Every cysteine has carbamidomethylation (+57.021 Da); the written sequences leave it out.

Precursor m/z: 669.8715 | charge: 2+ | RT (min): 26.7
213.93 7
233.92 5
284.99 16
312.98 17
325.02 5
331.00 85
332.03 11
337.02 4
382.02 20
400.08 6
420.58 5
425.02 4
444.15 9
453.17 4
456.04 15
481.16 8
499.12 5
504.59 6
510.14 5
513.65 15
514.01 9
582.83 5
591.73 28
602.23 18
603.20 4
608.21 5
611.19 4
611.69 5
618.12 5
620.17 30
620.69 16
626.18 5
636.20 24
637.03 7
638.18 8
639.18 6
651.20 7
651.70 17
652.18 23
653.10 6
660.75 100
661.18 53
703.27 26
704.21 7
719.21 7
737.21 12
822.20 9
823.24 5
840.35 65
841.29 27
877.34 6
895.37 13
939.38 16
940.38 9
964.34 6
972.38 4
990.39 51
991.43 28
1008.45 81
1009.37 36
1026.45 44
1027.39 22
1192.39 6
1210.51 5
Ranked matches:
* VGGVSVHTGTIPSK (0.99)
Molecular formula: C58H99N17O19; Calculated monoisotopic mass: 1337.7303 Da; Share of listed intensity explained: 78%; Bonds covered: 12 of 13; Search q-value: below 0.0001; Neutral mass: 1337.728 Da; Order not shown by the fragments: G9-T10
Peaks accounted for:
m/z 660.75: precursor-H2O++
m/z 331.00: y(3)
m/z 1008.45: b(11)
m/z 840.35: y(8)
m/z 990.39: b(11)-H2O
m/z 1026.45: y(10)
m/z 1009.37: b(11) isotope
m/z 620.17: y(13)++
m/z 991.43: b(11)-H2O isotope
m/z 591.73: y(12)++
m/z 841.29: y(8) isotope
m/z 703.27: y(7)
m/z 636.20: b(7)
m/z 1027.39: y(10) isotope
m/z 382.02: b(5)-H2O
m/z 602.23: y(6)
m/z 312.98: b(4)
m/z 284.99: a(4)
m/z 939.38: y(9)
m/z 513.65: y(10)++
m/z 895.37: b(10)
m/z 737.21: b(8)
m/z 940.38: y(9) isotope
m/z 444.15: y(4)
m/z 481.16: b(6)-H2O
m/z 213.93: b(3)
m/z 637.03: b(7) isotope
m/z 704.21: y(7) isotope
m/z 719.21: b(8)-H2O
m/z 877.34: b(10)-H2O
m/z 400.08: b(5)
m/z 1192.39: b(13)
m/z 233.92: y(2)
m/z 608.21: a(7)
m/z 618.12: b(7)-H2O
m/z 499.12: b(6)
m/z 420.58: y(8)++
m/z 603.20: y(6) isotope

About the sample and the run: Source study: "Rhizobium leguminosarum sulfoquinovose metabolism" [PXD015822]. The origin of the sample is Rhizobium cf. leguminosarum. For digestion, trypsin was used. Instrument = LTQ Orbitrap Elite; fragmentation = CID. Fragments were measured at unit resolution, so match them within 0.5 m/z.